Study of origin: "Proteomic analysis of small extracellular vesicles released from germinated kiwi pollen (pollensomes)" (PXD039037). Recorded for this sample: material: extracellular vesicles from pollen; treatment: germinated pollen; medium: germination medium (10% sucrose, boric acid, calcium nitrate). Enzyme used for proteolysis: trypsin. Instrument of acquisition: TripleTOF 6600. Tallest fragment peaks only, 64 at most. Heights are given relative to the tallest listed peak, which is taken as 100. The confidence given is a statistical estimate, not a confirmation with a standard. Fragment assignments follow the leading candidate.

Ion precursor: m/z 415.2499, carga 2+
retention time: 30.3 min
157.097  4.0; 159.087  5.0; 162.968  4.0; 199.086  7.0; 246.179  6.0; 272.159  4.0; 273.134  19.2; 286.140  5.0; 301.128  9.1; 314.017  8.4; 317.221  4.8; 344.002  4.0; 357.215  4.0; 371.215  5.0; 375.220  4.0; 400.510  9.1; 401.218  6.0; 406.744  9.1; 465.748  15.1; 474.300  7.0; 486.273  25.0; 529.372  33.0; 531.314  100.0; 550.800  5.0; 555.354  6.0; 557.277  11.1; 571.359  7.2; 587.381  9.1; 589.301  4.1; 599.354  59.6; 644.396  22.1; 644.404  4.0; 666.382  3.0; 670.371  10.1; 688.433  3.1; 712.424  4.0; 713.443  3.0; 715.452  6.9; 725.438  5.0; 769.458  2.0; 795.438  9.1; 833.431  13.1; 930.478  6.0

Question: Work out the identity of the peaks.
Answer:
* 246.18 = y2 +VK
* 317.22 = y3 +A
* 529.37 = y5 +IV
* 715.45 = y6 +W
* 301.13 = b2 +NW
* 273.13 = a2
* 406.74 = parent-NH3(2+)

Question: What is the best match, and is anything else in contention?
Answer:
- NWIVAVK - 95%

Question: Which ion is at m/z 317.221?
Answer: The ion observed at m/z 317.221 is y3. It represents the last 3 residues (AVK), charge 1+.

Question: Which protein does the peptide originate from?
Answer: Clathrin coat assembly protein (CEY00_Acc26053, A0A2R6PQG3), residues 81 to 87 (not unique: other genes encoding it, 1).